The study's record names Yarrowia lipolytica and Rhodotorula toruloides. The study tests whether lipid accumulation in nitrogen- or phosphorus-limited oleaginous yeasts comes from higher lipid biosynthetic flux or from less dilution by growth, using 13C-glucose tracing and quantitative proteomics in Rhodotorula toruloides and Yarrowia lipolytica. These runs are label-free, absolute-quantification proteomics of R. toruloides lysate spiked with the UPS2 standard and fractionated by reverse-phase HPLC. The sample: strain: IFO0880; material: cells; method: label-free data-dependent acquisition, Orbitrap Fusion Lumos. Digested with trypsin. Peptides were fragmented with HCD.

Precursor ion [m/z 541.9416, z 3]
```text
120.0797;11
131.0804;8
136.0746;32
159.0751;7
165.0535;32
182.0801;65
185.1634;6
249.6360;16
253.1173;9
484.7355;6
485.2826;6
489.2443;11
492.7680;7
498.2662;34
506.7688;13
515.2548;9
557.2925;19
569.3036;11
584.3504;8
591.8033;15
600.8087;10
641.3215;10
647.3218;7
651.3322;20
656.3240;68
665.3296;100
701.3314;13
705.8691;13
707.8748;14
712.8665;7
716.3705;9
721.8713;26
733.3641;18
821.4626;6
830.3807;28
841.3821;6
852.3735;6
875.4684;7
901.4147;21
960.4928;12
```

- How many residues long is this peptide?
  Its length is 14 residues.

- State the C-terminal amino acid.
  Tyrosine (Y)

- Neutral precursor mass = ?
  1622.803 Da [(m/z − 1.00728) × 3].

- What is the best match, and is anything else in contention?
  RISQVFSGHTSEIY, 99%

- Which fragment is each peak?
  y1 (182.0801); b4 (485.2826); b5 (584.3504); b8 (875.4684); b9^2 (506.7688); b10^2 (557.2925); b11^2 (600.8087); b12^2 (665.3296); b13^2 (721.8713); b11-H2O^2 (591.8033); b12-H2O^2 (656.3240); b13-H2O^2 (712.8665); immonium F (120.0797); immonium Y (136.0746)

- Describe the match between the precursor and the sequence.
  The calculated m/z comes out at 541.9424, for an error of -1.4 ppm.

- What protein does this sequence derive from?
  RHTO0S13e05424g1_1 (RHTO0S_13e05424g, A0A061BJC0, Rhodotorula toruloides), residues 440 to 453; it is shared, with other genes numbering 2.

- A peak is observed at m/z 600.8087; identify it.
  The peak at m/z 600.8087 comes from b11^2, that is, the first 11 residues (RISQVFSGHTS), charge 2+.